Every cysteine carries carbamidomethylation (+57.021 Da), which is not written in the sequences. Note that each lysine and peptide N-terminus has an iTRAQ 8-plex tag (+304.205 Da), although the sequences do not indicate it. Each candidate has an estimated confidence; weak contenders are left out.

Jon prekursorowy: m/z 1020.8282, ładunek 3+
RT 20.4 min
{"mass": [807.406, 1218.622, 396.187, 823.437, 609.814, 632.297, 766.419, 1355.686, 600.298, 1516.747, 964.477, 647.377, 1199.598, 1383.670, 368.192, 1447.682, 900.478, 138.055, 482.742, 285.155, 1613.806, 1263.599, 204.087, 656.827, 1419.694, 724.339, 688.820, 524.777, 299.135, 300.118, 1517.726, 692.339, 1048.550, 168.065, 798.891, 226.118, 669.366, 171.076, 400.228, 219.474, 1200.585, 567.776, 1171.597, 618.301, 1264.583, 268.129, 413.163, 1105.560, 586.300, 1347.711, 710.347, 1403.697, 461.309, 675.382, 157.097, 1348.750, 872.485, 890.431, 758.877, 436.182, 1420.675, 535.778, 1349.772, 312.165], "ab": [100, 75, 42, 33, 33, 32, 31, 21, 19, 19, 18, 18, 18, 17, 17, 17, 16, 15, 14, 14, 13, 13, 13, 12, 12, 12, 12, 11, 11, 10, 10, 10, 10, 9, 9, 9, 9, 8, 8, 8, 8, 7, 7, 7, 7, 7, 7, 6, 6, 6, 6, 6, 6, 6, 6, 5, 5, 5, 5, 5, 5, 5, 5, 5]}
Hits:
- RGEP[+15.9949]GM[+15.9949]P[+15.9949]GEP[+15.9949]APP[+15.9949]GQP[+15.9949]GPQGPP[+15.9949]GVAGPR 0.70
- none of these 0.30
Precursor neutral mass: 3059.463 Da
Annotated peaks: 157.097 int(GV), 171.076 int(P[+15.9949]G), 226.118 int(PQ), 268.129 int(PP[+15.9949]G), 285.155 int(GVAG), 299.135 int(P[+15.9949]GQ), 300.118 int(GEP[+15.9949]), 312.165 y3-17, 396.187 int(PP[+15.9949]GQ), 400.228 y4, 413.163 int(P[+15.9949]GEP[+15.9949]), 461.309 b1, 482.742 b6^2, 524.777 y11^2, 567.776 b8^2, 609.814 y13^2, 632.297 b9^2, 647.377 b3, 669.366 y7, 688.820 b10^2, 724.339 b11^2, 758.877 y16^2, 766.419 y8, 798.891 y17-17^2, 807.406 y17^2, 823.437 y9, 900.478 b6-64, 964.477 b6, 1048.550 y11, 1105.560 y12, 1199.598 b9-64, 1218.622 y13, 1263.599 b9, 1383.670 b11-64, 1403.697 y15, 1447.682 b11, 1516.747 y16, 1613.806 y17

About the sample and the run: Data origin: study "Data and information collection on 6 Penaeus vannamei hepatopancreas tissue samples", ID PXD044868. Sample: Penaeus vannamei. Sample conditions: material: hepatopancreas; treatment: white spot syndrome virus infection; time: 12 h post infection. Protein cleavage by trypsin. Acquired on Q Exactive HF.